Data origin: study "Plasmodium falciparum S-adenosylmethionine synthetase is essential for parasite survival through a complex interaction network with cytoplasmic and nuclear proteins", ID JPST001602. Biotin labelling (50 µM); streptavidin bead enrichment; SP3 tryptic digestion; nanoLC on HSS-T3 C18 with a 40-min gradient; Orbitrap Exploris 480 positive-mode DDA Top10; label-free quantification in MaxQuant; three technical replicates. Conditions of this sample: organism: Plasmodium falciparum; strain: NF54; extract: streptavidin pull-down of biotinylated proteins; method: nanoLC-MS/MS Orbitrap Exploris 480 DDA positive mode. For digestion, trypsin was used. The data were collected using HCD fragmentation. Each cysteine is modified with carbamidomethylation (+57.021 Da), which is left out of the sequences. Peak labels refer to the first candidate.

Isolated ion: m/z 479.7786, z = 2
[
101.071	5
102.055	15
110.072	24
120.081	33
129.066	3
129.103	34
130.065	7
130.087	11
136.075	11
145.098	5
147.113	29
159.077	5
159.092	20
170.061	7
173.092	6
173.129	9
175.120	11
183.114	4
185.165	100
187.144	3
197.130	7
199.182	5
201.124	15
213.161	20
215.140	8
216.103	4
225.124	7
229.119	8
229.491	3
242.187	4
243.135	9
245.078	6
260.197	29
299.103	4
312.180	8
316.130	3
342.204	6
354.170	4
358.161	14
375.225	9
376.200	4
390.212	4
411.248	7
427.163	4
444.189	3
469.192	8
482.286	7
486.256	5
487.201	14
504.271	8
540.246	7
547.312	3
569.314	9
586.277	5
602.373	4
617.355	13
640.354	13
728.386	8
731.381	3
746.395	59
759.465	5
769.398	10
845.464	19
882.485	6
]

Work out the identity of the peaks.
a2 at 185.17, y6 at 746.40, y1-H2O at 129.10, y1 at 147.11, y2 at 260.20, b2 at 213.16, y7 at 845.46, E immonium at 102.06, int VE-CO at 201.12, int ELED at 487.20, int LED at 358.16, y5 at 617.36, y1-NH3 at 130.09, y3 at 375.23, int EL at 243.14, y4 at 504.27, int EL-CO at 215.14, y6-H2O at 728.39, int VE at 229.12, int EL-H2O at 225.12, int ED at 245.08, b3 at 342.20, y4-H2O at 486.26, y2-H2O at 242.19

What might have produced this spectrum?
LVELEDIK (prob. 99%)
Likely co-fragmented peptide: WEQLLEASAVHR (3+, m/z 480.26): y1 at 175.12, y2 at 312.18, b2 at 316.13, y3 at 411.25, b3 at 444.19, y4 at 482.29, y5 at 569.31, y6 at 640.35, y7 at 769.40, y8 at 882.49